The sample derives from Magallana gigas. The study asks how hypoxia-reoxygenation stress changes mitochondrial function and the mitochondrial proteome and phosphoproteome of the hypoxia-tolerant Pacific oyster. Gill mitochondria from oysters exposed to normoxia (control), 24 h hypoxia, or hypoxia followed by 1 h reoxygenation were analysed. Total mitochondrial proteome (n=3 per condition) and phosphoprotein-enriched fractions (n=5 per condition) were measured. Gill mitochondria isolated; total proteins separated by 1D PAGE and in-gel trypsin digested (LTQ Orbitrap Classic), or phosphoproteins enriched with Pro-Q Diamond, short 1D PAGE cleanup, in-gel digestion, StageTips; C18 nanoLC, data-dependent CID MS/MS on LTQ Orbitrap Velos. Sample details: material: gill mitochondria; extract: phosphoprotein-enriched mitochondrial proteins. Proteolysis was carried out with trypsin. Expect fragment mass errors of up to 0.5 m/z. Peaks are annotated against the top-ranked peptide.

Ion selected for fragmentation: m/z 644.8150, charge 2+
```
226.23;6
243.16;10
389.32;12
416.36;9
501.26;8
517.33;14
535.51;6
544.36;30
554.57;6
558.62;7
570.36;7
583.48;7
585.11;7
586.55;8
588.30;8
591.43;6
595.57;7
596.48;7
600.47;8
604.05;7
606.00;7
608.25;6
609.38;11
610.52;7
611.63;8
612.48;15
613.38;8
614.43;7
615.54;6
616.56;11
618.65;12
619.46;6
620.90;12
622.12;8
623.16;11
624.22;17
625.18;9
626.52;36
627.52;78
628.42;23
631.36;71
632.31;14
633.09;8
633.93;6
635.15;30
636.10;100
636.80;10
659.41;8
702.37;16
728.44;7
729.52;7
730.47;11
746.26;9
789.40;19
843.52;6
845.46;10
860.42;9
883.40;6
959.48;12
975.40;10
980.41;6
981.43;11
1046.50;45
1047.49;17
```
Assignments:
* 389.32 = y3 +TLR
* 517.33 = y5 +GA
* 631.36 = y6 +N
* 730.47 = y7 +V
* 845.46 = y8 +D
* 959.48 = y9 +N
* 1046.50 = y10 +S
* 243.16 = b2 +NQ
* 226.23 = b2-NH3
* 883.40 = b9-NH3
* 636.10 = parent-H2O^2
* 632.31 = y6 isotope
* 1047.49 = y10 isotope
Ranked matches:
#1 NQSNDVNGATLR	0.99
Mods: none
Formula: C50H85N19O21
Explained intensity: 36%
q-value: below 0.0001
Precursor neutral mass: 1287.615 Da
Residues the ladder does not order: N1-Q2, G8-A9, T10-R12